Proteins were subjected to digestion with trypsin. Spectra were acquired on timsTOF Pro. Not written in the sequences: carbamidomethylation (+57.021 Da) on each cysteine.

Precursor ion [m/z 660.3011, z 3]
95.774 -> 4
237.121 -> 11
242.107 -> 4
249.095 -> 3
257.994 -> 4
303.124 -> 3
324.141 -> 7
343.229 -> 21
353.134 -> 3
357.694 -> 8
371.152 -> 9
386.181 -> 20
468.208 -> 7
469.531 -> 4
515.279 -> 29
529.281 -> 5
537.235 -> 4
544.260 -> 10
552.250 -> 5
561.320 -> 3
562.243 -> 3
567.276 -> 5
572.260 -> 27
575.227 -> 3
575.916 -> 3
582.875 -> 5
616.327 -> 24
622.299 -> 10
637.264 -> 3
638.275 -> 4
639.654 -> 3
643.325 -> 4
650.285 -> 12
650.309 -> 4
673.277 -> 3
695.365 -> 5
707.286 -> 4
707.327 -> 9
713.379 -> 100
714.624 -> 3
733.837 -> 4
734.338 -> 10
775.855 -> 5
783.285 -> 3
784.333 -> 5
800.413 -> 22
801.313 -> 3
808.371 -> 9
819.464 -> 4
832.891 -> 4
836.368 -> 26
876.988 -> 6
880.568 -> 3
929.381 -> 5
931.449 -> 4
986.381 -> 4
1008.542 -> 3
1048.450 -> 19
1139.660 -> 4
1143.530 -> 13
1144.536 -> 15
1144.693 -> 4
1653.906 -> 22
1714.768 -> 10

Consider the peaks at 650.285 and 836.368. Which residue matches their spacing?
It works out to 186.083, which fits tryptophan (W) (residue mass 186.079).

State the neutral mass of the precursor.
Multiplying (m/z − 1.00728) by 3 gives a neutral mass of 1977.881 Da.

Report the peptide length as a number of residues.
Residues: 17.

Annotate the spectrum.
343.229 = y3; 616.327 = y6; 713.379 = y7; 800.413 = y8; 931.449 = y9; 1143.530 = y11; 572.260 = y11^2; 733.837 = y13^2; 1714.768 = y15; 650.285 = b5; 836.368 = b6; 1048.450 = b8; 695.365 = y7-H2O; 775.855 = y14-NH3^2; 673.277 = b11-H2O^2; 237.121 = a2; 622.299 = a5; 808.371 = a6; 324.141 = internal HW; 371.152 = internal PGSE; 386.181 = internal FTH; 468.208 = internal PGSEP; 567.276 = internal PGSEPV; 1144.536 = y11 iso1

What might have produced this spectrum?
TYFTHWPDMSPGSEPVK
Match confidence: 99%

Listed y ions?
y3, y6, y7, y8, y9, y11, y13 and y15.

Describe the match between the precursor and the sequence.
Against the calculated m/z of 660.3050, the error is -5.9 ppm.

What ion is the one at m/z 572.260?
The ion at m/z 572.260 is y11^2, corresponding to the last 11 residues (PDMSPGSEPVK), charge 2+.